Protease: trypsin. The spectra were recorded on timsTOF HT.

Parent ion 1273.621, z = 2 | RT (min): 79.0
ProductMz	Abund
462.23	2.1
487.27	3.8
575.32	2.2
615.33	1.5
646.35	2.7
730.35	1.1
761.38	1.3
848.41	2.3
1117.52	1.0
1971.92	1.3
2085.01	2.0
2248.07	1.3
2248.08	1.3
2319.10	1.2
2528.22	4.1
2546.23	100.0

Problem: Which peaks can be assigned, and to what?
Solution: 487.27 [y4]; 615.33 [y5]; 730.35 [y6]; 1117.52 [y10]; 1971.92 [y18]; 2085.01 [y19]; 2248.07 [y20]; 2319.10 [y21]; 462.23 [b4]; 575.32 [b5]; 646.35 [b6]; 761.38 [b7]; 848.41 [b8]; 2546.23 [prec]

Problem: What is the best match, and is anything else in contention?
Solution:
  NLAYIAN[Deamidated]SGPLWQNTTADQPGWK: 99%

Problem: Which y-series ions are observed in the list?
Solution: y4, y5, y6, y10, y18, y19, y20 and y21.